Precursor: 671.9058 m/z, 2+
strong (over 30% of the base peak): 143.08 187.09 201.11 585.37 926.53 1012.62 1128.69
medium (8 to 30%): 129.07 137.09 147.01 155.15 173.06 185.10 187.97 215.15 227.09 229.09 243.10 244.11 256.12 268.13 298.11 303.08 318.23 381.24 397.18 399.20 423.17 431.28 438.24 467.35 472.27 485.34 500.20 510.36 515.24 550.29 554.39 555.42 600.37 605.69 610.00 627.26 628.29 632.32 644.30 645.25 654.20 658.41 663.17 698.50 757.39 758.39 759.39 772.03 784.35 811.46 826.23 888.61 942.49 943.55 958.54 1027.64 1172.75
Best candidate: TLTTDILFGLLK[Label:13C(6)15N(2)], almost certain
Theoretical neutral mass: 1341.7999 Da
Mass error: -2.1 ppm
Matched intensity: 39%
Backbone bonds with an ion: 10 of 11
Protein: Probable ATP-dependent RNA helicase DHX40 (DHX40, Q8IX18)
Protein's organism: Homo sapiens
Measured neutral mass: 1341.797 Da
Order not shown by the fragments: T1-L2
Fragment ions: 155.15 y1, 268.13 y2, 381.24 y3, 438.24 y4, 585.37 y5, 698.50 y6, 811.46 y7, 926.53 y8, 1027.64 y9, 1128.69 y10, 215.15 b2, 645.25 b6, 758.39 b7, 137.09 y1-18, 298.11 b3-18, 399.20 b4-18, 627.26 b6-18, 187.09 a2, 663.17 prec-18^2

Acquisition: Biological source: Homo sapiens. Sample conditions: strain: HEK293 Flp-In T-REx; material: whole cell lysate; medium: SILAC DMEM high glucose with 10% dialyzed FBS; time: 72 h after siRNA transfection; silac mix: TRABD siRNA versus non-targeting siRNA. Protease: trypsin. Tandem mass spectra were obtained on Orbitrap Ascend by means of HCD fragmentation. MS2 resolution: low (0.5 m/z tolerance).